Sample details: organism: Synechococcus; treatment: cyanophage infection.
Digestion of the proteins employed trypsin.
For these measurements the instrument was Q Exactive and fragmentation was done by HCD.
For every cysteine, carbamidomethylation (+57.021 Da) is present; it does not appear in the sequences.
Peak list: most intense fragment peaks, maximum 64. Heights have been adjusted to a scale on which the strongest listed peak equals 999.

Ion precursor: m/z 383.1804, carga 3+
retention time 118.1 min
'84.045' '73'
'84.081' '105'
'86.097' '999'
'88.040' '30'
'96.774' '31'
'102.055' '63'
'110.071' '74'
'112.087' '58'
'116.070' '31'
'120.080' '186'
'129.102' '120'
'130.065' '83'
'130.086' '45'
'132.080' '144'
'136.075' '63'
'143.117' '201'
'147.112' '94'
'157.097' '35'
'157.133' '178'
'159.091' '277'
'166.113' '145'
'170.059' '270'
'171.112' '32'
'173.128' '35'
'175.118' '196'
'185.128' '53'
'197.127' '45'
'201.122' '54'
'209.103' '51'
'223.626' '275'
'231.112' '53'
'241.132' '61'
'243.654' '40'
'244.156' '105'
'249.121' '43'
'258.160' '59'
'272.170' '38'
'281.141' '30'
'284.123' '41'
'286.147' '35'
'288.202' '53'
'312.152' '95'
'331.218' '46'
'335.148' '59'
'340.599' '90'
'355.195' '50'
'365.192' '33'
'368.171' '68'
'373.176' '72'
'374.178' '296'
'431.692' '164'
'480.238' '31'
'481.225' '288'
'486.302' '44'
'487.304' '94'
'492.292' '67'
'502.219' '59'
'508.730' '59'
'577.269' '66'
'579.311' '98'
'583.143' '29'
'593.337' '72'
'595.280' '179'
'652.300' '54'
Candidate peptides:
* WVDWDDRR	0.99
Chemical formula: C51H70N16O15
Calculated monoisotopic mass: 1146.5207 Da
Bonds covered: 7 of 7
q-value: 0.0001
Neutral mass: 1146.519 Da
Residues whose order the peaks leave open: none
Annotated peaks: 88.040 -> immonium D; 112.087 -> immonium R-NH3; 159.091 -> immonium W; 166.113 -> y2++; 175.118 -> y1+; 223.626 -> y3++; 258.160 -> a2+; 281.141 -> y4++; 331.218 -> y2+; 374.178 -> y5++; 431.692 -> y6++; 481.225 -> y7++